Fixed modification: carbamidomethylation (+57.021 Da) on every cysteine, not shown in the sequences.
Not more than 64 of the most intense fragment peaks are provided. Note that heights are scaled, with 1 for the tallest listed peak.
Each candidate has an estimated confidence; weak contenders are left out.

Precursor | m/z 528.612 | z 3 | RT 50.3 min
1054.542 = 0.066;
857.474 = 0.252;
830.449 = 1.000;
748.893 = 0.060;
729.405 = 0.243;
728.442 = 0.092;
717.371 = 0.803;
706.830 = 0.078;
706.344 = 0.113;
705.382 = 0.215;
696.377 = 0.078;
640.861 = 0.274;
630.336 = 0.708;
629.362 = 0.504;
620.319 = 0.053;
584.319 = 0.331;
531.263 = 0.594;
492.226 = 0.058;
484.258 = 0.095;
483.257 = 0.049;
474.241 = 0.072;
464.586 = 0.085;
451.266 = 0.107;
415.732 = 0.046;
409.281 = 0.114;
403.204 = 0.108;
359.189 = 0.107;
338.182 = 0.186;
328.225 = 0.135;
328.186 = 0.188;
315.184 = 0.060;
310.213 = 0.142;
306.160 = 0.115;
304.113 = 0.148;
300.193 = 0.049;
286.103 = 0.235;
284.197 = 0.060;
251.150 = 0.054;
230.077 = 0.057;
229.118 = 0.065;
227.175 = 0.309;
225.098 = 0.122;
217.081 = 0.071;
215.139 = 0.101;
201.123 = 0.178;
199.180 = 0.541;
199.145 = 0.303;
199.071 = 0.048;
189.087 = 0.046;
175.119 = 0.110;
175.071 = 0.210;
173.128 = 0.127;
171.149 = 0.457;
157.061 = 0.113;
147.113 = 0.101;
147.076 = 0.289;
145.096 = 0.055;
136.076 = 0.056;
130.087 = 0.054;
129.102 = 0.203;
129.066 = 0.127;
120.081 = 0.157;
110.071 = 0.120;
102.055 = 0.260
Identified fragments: 175.119 is y1, 306.160 is y2, 492.226 is y4, 620.319 is y5, 717.371 is y6, 359.189 is y6 2+, 830.449 is y7, 415.732 is y7 2+, 484.258 is y8 2+, 1054.542 is y9, 584.319 is y10 2+, 640.861 is y11 2+, 705.382 is y12 2+, 748.893 is y13 2+, 175.071 is b2, 304.113 is b3, 696.377 is y12-H2O 2+, 157.061 is b2-H2O, 286.103 is b3-H2O, 147.076 is a2, 338.182 is int. LSH, 451.266 is int. ILSH, 102.055 is imm(E), 110.071 is imm(H)
Call: SSEILSHIPKGEMR [0.99]
PTMs: none | Monoisotopic mass: 1582.8137 Da | Explained intensity: 42% | Cleavages seen: 12 of 13 | Precursor neutral mass: 1582.814 Da | Residues the ladder does not order: G11-E12
Likely interfering peptide: IITVVGAGGNR, charge 2, m/z 528.81; its peaks: 227.175 is b2, 328.225 is b3, 403.204 is y4, 474.241 is y5, 531.263 is y6, 630.336 is y7, 729.405 is y8

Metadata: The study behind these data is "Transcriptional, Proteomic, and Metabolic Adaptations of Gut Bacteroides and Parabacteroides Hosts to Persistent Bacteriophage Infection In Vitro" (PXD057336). Peptides were generated by digestion with trypsin. Acquired on Orbitrap Exploris 480 with HCD.